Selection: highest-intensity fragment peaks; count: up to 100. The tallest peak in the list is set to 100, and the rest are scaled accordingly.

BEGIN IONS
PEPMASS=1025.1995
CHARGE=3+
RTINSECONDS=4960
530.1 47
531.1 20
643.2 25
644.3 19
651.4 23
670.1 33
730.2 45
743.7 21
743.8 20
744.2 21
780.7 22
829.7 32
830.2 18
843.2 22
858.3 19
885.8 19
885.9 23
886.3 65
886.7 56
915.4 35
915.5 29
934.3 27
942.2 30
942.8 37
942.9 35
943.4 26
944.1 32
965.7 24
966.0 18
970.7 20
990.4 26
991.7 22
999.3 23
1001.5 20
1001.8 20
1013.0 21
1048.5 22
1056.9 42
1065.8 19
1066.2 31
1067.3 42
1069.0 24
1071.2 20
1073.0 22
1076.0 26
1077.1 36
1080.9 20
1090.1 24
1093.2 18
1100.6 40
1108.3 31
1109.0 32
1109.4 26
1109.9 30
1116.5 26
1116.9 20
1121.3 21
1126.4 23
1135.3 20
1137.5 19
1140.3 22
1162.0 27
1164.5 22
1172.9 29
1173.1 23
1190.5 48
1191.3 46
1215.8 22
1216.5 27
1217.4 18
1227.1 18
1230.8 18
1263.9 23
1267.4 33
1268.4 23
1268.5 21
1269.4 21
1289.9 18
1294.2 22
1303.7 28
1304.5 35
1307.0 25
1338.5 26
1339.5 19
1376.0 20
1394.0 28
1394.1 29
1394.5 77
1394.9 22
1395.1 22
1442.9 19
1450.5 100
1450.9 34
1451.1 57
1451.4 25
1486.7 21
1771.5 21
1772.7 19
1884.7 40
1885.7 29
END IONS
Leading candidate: (tmtpro)-SVDETTQAMAFDGIIFQGQSLK(glut)IR
Confidence: very likely, 90%
Also possible: -
Modified residues: a TMTpro tag on the N-terminus and glutarylation on K22
Elemental formula: C129[13C]7H218N32[15N]2O44S
Precursor mass error: +0.1 ppm
Matched intensity: 26%
Organism: Homo sapiens
Precursor neutral mass: 3072.577 Da
Order taken from the database: S1-T6, Q7-M9, F11-G13, F16-Q17
Peak assignments: 1450.5 = b23(2+); 886.3 = b14(2+); 1190.5 = y9; 530.1 = y3; 730.2 = y5; 942.8 = b15(2+); 915.4 = y7; 1267.4 = b9; 829.7 = b13(2+); 1109.0 = b18(2+); 1172.9 = b19(2+); 1303.7 = y10; 1394.0 = b22(2+); 1338.5 = b10; 643.2 = y4; 1069.0 = y18(2+); 1268.4 = b9+i; 531.1 = y3+i; 1339.5 = b10+i; 858.3 = y6

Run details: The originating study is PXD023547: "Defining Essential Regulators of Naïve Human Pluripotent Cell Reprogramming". Sample origin: Homo sapiens. Sample details: material: pluripotent stem cell chromatin; extract: anti-PCGF3+5 chromatin immunoprecipitation (RIME). The peptides result from digestion with trypsin. Data were collected with CID fragmentation on Orbitrap Fusion Lumos. Fragment tolerance: 0.5 m/z.